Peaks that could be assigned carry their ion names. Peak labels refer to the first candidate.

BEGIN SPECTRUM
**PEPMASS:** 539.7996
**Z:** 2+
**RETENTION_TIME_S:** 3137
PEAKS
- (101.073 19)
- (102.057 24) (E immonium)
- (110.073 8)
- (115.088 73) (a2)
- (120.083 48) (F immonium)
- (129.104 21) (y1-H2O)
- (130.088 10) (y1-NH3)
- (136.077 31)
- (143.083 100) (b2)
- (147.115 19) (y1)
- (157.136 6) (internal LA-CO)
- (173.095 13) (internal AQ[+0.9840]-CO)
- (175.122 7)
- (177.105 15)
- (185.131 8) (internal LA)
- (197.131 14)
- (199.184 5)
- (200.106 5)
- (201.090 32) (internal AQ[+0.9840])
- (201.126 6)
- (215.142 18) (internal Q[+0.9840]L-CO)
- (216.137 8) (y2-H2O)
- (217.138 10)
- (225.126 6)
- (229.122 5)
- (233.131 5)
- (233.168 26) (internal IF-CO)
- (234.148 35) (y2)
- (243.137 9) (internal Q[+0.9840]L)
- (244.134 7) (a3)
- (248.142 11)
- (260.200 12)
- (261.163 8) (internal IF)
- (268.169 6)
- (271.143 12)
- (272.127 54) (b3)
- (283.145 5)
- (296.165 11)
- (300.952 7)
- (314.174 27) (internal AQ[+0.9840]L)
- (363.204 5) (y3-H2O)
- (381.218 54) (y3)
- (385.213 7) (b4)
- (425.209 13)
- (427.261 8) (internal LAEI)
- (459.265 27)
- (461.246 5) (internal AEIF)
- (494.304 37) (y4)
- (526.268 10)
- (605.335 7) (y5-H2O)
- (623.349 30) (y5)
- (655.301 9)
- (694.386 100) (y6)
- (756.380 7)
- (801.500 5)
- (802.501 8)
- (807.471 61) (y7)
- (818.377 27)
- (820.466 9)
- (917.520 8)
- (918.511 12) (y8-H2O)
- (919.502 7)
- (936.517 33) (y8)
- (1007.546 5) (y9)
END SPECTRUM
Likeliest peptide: AAQ[+0.9840]LAEIFSK (prob. 0.99)
Modifications: deamidation on Q3 | Theoretical neutral mass: 1077.5706 Da | Precursor error: +13.0 ppm | Bonds covered: 9 of 9 | Protein: 30S ribosomal protein S1 (rpsA, A0AB35G0T7) | Position in protein: 185-194 | Organism: Leuconostoc gelidum | Measured neutral mass: 1077.585 Da | Residues the ladder does not order: none

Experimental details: Recorded for this sample: material: bacterial cells; medium: meat simulation medium; time: exponential growth phase. Enzyme used for proteolysis: trypsin. Mass spectrometer: Q Exactive HF-X. Fragmentation method: HCD.